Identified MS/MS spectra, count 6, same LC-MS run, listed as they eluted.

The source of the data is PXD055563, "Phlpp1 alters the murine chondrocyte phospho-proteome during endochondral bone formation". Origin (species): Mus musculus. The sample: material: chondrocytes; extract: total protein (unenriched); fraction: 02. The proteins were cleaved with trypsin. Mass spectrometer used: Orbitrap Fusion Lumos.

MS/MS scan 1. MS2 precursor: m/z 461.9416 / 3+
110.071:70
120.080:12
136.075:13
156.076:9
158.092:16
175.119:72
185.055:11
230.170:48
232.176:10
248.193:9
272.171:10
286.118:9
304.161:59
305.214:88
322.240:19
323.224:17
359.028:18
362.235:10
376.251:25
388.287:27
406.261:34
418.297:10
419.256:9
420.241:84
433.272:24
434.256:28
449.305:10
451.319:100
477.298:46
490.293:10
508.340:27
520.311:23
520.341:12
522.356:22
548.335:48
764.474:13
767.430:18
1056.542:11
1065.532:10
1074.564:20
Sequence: (+304.21)-AGGESGVAK(+304.21) 98%
Ions assigned: 305.214 = intact tag; 376.251 = b1; 433.272 = b2; 451.319 = y1; 490.293 = b3; 522.356 = y2

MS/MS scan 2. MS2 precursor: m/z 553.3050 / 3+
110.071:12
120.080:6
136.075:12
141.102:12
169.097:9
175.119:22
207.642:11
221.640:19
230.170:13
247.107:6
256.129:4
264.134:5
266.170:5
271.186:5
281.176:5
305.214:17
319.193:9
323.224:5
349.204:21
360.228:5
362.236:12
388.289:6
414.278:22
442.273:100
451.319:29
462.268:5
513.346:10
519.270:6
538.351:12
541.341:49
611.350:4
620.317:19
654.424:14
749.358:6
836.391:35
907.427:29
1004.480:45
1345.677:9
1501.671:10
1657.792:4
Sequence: (+304.21)-HVLPASETAC(+57.02)LR 99%
Ions assigned: 110.071 = Imm-H; 141.102 = PA-28 internal; 169.097 = PA internal; 175.119 = y1; 221.640 = b1^2; 256.129 = PAS internal; 305.214 = intact tag; 414.278 = a1; 442.273 = b1; 513.346 = a2; 519.270 = y4; 541.341 = b2; 620.317 = y5; 654.424 = b3; 749.358 = y6; 836.391 = y7; 907.427 = y8; 1004.480 = y9

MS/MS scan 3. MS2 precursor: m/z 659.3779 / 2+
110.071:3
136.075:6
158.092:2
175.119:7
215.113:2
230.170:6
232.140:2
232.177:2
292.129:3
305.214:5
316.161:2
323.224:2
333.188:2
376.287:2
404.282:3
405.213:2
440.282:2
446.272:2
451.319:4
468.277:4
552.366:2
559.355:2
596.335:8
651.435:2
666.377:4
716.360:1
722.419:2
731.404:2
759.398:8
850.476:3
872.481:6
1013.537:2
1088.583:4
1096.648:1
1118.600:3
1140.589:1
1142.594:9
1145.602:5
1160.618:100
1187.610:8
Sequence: (+304.21)-YQYLLTGR 99%
Ions assigned: 136.075 = Imm-Y; 158.092 = y1-17; 175.119 = y1; 215.113 = y2-17; 232.140 = y2; 305.214 = intact tag; 316.161 = y3-17; 333.188 = y3; 405.213 = QYL internal; 440.282 = a1; 446.272 = y4; 468.277 = b1; 559.355 = y5; 596.335 = b2; 722.419 = y6; 731.404 = a3; 759.398 = b3; 850.476 = y7; 872.481 = b4

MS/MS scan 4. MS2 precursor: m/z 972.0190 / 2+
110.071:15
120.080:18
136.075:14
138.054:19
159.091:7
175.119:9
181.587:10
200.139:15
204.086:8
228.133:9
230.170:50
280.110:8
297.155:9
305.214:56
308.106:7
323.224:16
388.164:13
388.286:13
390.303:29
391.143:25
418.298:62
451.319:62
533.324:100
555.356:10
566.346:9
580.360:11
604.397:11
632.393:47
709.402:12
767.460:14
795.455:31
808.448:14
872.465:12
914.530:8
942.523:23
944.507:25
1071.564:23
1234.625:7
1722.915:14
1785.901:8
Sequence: (+304.21)-LDVYFEYEEK(+304.21) 99%
Ions assigned: 120.080 = Imm-F; 136.075 = Imm-Y; 305.214 = intact tag; 390.303 = a1; 418.298 = b1; 451.319 = y1; 533.324 = b2; 580.360 = y2; 604.397 = a3; 632.393 = b3; 709.402 = y3; 767.460 = a4; 795.455 = b4; 872.465 = y4; 914.530 = a5; 942.523 = b5; 1071.564 = b6; 1234.625 = b7

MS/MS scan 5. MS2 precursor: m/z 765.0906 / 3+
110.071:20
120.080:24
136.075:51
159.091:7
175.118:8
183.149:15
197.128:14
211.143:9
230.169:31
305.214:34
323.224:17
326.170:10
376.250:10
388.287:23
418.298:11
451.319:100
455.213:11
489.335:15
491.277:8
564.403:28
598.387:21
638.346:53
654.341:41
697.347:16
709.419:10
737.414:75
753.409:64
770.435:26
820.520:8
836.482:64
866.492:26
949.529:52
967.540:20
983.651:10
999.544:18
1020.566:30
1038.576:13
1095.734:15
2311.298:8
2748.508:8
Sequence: (+304.21)-EGYVLTAVEGTVGDFK(+304.21) 99%
Ions assigned: 120.080 = Imm-F; 136.075 = Imm-Y; 305.214 = intact tag; 451.319 = y1; 491.277 = b2; 598.387 = y2; 654.341 = b3; 753.409 = b4; 770.435 = y4; 866.492 = b5; 949.529 = b6-18; 967.540 = b6; 1020.566 = b7-18; 1038.576 = b7

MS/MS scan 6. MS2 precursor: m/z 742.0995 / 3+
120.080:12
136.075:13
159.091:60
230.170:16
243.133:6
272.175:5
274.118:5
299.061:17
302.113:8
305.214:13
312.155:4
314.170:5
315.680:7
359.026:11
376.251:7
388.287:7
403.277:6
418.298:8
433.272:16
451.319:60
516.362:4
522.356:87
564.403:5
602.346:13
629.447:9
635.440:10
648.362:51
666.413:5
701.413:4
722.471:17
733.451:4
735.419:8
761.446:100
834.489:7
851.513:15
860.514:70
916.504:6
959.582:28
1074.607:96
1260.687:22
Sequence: (+304.21)-QSQLVVDWLESIAK(+304.21) 99%
Ions assigned: 159.091 = Imm-W; 243.133 = LE internal; 274.118 = DW-28 internal; 302.113 = DW internal; 305.214 = intact tag; 314.170 = VVD internal; 433.272 = b1; 451.319 = y1; 522.356 = y2; 635.440 = y3; 648.362 = b3; 722.471 = y4; 733.451 = a4; 761.446 = b4; 834.489 = y5-17; 851.513 = y5; 860.514 = b5; 959.582 = b6; 1074.607 = b7; 1260.687 = b8